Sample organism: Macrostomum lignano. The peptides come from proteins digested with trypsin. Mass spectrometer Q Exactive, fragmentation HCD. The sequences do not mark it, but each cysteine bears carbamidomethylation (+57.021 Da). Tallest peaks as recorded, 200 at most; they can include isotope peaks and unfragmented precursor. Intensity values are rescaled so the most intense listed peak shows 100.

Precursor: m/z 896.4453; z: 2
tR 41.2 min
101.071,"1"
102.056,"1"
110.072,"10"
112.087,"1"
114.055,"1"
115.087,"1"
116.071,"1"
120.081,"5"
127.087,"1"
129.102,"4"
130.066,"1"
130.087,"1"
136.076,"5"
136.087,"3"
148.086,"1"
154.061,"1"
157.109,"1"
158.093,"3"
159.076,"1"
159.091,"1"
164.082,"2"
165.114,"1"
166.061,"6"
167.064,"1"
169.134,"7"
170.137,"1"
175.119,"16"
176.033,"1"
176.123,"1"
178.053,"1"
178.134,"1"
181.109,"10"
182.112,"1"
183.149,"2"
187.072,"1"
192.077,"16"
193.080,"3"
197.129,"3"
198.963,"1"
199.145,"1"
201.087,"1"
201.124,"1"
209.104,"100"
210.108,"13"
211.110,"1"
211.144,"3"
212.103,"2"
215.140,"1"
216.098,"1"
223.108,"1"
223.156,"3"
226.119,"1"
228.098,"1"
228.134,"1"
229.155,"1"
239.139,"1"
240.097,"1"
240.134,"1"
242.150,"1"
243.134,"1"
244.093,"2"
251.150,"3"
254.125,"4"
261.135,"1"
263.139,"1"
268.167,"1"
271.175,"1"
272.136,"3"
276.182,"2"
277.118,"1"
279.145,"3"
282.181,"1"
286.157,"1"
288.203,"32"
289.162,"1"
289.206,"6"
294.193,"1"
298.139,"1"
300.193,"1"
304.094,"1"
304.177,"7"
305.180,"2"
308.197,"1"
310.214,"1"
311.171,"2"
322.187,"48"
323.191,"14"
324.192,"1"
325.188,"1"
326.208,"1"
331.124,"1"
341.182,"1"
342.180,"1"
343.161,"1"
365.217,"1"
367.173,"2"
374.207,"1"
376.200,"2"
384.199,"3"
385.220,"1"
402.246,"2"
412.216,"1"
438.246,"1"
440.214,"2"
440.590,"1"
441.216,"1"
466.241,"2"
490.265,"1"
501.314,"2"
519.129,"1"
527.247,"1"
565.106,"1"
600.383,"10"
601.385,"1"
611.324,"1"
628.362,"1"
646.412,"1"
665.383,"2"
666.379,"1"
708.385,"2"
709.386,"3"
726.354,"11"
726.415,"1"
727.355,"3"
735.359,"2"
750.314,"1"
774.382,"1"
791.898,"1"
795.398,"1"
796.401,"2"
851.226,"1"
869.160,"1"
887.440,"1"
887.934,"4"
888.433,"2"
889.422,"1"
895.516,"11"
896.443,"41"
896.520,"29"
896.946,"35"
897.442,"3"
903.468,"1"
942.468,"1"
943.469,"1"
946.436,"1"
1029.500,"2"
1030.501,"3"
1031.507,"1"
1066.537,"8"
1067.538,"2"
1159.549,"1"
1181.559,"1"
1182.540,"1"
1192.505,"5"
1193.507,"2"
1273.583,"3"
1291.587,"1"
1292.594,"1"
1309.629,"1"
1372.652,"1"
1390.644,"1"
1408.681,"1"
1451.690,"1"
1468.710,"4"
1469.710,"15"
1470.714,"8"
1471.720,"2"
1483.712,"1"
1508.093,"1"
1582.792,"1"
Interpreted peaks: imm Q at 101.071 | imm R-NH3 at 112.087 | b1 at 114.055 | imm Y at 136.076 | y1-H2O at 157.109 | y1-NH3 at 158.093 | y1 at 175.119 | y1 isotope at 176.123 | b2 at 228.098 | y2-NH3 at 272.136 | y2 at 289.162 | internal GMD at 304.094 | internal VQD at 343.161 | b3-NH3 at 367.173 | b3 at 384.199 | y3-NH3 at 385.220 | y3 at 402.246 | b4-NH3 at 466.241 | y4 at 501.314 | y5 at 600.383 | y5 isotope at 601.385 | b5 at 611.324 | b6 at 726.354 | b6 isotope at 727.355 | y13-NH3^2 at 774.382 | prec-H2O^2 at 887.440 | prec-NH3^2 at 887.934 | prec-NH3^2 isotope at 888.433 | b7 at 889.422 | prec^2 at 896.443 | prec^2 isotope at 896.946 | prec^2 2nd isotope at 897.442 | y8 at 903.468 | b8 at 946.436 | y9 at 1066.537 | y9 isotope at 1067.538 | y10 at 1181.559 | b10 at 1192.505 | b10 isotope at 1193.507 | y11 at 1309.629 | b12 at 1390.644 | y12 at 1408.681
Top hit: [Acetyl]-ANRVQDYGMDVVINR
ID confidence: 99%
Mods: acetylation on the N-terminus; Measured neutral mass: 1790.876 Da; Order not shown by the fragments: M9-D10
Probable second peptide in the scan: AHLPVNESFGFTSDLR (2+, m/z 895.45): b2 at 209.104 | y2 at 288.203 | b3 at 322.187 | y4 at 490.265 | y7 at 795.398 | y8 at 942.468 | y9 at 1029.500 | y13 at 1468.710